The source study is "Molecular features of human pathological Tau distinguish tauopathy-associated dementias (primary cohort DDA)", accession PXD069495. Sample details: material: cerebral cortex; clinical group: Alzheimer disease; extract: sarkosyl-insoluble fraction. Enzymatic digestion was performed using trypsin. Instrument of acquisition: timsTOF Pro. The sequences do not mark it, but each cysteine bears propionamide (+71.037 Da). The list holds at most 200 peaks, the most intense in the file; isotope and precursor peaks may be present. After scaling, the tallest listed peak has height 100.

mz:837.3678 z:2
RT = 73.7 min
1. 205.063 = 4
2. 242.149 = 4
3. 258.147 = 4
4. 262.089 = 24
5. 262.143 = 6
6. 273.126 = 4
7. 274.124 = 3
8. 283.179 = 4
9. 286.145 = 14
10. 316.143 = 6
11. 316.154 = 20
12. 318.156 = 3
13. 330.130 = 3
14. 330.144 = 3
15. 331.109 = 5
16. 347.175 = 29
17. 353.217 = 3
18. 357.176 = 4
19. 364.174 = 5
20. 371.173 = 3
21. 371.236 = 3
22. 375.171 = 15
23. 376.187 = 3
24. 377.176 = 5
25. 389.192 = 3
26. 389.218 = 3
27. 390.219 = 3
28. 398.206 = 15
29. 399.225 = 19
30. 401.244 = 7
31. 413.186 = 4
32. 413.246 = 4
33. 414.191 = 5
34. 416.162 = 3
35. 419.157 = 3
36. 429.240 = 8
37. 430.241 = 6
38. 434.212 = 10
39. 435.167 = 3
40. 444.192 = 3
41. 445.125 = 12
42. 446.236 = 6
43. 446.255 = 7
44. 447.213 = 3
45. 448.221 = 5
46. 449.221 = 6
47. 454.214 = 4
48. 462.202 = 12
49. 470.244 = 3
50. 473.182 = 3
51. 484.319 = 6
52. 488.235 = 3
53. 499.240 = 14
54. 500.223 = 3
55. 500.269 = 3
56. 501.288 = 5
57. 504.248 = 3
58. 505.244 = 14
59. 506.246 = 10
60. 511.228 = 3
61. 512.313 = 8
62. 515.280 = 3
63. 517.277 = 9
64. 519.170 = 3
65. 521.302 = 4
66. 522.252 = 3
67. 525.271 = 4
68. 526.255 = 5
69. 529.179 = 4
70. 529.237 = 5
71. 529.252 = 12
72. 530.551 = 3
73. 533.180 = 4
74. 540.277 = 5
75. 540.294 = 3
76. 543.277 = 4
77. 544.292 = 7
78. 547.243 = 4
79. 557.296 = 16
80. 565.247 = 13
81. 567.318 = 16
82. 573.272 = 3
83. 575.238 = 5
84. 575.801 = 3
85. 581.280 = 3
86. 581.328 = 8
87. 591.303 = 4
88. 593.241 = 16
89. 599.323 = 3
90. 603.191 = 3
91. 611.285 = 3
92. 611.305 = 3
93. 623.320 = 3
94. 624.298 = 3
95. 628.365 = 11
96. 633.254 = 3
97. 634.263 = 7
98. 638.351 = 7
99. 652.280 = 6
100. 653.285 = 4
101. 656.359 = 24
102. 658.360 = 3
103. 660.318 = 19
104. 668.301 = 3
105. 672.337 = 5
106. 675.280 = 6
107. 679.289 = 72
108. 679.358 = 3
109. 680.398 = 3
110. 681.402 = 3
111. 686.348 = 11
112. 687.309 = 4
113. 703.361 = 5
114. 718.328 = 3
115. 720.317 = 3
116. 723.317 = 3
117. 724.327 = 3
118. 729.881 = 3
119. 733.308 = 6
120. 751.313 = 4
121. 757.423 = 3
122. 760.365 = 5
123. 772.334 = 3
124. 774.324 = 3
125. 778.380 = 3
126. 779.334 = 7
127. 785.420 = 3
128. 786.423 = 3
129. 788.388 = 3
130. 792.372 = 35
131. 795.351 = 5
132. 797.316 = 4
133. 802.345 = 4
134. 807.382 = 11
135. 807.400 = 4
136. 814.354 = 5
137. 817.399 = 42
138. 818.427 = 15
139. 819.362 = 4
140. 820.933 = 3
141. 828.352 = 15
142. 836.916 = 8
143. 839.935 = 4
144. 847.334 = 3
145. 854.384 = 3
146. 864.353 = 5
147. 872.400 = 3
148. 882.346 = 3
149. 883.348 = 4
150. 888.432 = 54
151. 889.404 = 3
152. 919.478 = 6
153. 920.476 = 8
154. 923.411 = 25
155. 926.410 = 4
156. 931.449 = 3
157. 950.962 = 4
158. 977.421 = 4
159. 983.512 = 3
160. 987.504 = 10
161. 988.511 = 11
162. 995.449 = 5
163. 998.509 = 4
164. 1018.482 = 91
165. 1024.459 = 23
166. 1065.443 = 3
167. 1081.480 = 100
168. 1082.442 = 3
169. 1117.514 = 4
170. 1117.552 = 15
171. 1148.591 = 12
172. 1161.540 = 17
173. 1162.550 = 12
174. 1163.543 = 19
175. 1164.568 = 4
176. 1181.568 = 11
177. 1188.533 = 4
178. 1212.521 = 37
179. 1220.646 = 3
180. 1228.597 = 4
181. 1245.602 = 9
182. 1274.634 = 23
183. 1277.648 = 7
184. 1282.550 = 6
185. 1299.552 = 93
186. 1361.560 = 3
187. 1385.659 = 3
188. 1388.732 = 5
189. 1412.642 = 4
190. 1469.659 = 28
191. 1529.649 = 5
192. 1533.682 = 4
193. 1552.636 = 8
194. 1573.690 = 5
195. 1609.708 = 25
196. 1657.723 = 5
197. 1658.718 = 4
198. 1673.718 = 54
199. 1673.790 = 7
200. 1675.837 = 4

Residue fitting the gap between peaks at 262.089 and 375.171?
The gap is 113.082, which matches leucine or isoleucine (L/I), residue mass 113.084.

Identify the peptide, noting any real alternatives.
GM(ox)GLSMGTMICGWDK
Chance of being right: 99%

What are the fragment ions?
y2 at 262.143, y3 at 448.221, y4 at 505.244, y5 at 679.289, y6 at 792.372, y7 at 923.411, y8 at 1024.459, y9 at 1081.480, y10 at 1212.521, y11 at 1299.552, y12 at 1412.642, y13 at 1469.659, b2 at 205.063, b3 at 262.089, b4 at 375.171, b5 at 462.202, b6 at 593.241, b8 at 751.313, b9 at 882.346, b10 at 995.449, b5-CH4SO at 398.206, b5-H2O at 444.192, b6-H2O at 575.238, b8-H2O at 733.308, b9-H2O at 864.353, b10-H2O at 977.421, a4 at 347.175, a6 at 565.247, a8 at 723.317, p-H2O²⁺ at 828.352, p at 1673.718, int GLS at 258.147, int CGWD at 533.180